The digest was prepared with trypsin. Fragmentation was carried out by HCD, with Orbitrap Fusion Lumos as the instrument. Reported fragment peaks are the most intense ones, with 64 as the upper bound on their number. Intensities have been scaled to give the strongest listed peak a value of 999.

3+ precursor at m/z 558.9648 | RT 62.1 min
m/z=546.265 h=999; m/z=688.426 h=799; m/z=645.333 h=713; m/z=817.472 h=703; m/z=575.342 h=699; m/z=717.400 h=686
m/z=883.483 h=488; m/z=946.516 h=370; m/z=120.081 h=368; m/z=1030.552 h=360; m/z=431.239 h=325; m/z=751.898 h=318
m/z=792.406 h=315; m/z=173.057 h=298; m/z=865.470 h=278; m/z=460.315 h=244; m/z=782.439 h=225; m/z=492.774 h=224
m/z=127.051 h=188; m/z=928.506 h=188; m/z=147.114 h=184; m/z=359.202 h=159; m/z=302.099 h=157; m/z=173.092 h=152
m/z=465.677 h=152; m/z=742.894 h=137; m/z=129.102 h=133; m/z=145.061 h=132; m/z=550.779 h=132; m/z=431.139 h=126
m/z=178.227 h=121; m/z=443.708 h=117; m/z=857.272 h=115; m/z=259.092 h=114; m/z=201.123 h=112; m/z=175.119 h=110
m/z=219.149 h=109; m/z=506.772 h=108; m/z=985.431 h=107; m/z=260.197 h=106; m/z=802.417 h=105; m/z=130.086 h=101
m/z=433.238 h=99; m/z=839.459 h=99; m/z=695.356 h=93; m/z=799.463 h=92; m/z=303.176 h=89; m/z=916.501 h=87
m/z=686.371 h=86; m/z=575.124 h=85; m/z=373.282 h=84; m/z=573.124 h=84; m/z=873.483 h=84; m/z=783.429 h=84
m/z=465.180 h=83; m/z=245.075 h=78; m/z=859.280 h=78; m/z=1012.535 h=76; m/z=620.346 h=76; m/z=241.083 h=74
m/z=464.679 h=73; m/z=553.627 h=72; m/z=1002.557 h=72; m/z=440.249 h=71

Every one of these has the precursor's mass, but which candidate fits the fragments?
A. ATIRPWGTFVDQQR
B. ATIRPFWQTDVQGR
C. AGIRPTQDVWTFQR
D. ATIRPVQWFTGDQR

A: ATIRPWGTFVDQQR.

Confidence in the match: 0.99
Fragment ions: 120.081 [imm F], 173.092 [b2], 175.119 [y1], 303.176 [y2], 431.239 [y3], 433.238 [b8-H2O++], 506.772 [b9-H2O++], 546.265 [y4], 645.333 [y5], 695.356 [y11++], 742.894 [y12-H2O++], 751.898 [y12++], 782.439 [b7], 792.406 [y6], 802.417 [y13++], 865.470 [b8-H2O], 883.483 [b8], 1002.557 [a9], 1012.535 [b9-H2O], 1030.552 [b9]
Probably co-isolated: GDEELDSLIK, charge 2, m/z 559.78; its peaks: 147.114 [y1], 173.057 [b2], 260.197 [y2], 302.099 [b3], 373.282 [y3], 431.139 [b4], 460.315 [y4], 575.342 [y5], 688.426 [y6], 817.472 [y7], 946.516 [y8]